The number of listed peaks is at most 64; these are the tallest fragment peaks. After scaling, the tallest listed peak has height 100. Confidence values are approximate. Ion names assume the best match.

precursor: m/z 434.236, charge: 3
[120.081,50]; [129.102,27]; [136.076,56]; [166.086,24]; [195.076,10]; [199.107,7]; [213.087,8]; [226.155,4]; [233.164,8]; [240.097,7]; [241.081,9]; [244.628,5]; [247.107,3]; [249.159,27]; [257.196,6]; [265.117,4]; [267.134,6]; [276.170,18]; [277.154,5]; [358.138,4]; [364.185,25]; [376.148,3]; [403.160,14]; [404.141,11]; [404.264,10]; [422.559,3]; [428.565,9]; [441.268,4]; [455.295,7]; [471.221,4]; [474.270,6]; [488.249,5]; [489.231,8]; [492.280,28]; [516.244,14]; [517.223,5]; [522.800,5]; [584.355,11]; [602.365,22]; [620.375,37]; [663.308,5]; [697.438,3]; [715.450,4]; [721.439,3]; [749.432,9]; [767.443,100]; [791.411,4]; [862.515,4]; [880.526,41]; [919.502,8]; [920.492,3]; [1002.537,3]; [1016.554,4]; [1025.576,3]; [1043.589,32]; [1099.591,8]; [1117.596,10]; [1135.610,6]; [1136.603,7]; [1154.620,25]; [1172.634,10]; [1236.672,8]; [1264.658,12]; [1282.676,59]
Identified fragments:
166.086 → y1 +F
267.134 → y2 +T
364.185 → y3 +P
492.280 → y4 +K
620.375 → y5 +K
767.443 → y6 +F
880.526 → y7 +I
1043.589 → y8 +Y
1172.634 → y9 +E
1135.610 → b9
474.270 → y4-H2O
602.365 → y5-H2O
749.432 → y6-H2O
862.515 → y7-H2O
1025.576 → y8-H2O
1154.620 → y9-H2O
240.097 → b2-H2O
241.081 → b2-NH3
403.160 → b3-H2O
404.141 → b3-NH3
516.244 → b4-H2O
517.223 → b4-NH3
663.308 → b5-H2O
791.411 → b6-H2O
919.502 → b7-H2O
920.492 → b7-NH3
1016.554 → b8-H2O
1117.596 → b9-H2O
199.107 → int(PT)
226.155 → int(KP)
249.159 → int(YI-CO)
257.196 → int(KK)
276.170 → int(FK)
277.154 → int(YI)
404.264 → int(FKK)
455.295 → int(KKPT)
120.081 → imm. F
136.076 → imm. Y
Candidates, best first: {"QEYIFKKPTF": "99%"}
PTMs: none
Molecular formula: C64H93N13O16
Calculated monoisotopic mass: 1299.6863 Da
Matched intensity: 75%
Bonds covered: 9 of 9
Protein match: SH3 and cysteine-rich domain-containing protein (STAC, Q99469)
Position in protein: 111-120
Species: Homo sapiens
Observed mass: 1299.686 Da
Order not fixed by the main ion series: none

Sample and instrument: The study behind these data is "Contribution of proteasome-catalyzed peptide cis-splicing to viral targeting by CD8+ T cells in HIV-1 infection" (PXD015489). Taxonomy: Homo sapiens. Sample details: strain: C8166; material: T cell line cells; treatment: HIV-1 IIIB infection; extract: HLA class I-bound peptides (W6/32 immunoprecipitation). Which protease was used? None; the peptides were measured undigested. MS used: Orbitrap Fusion Lumos.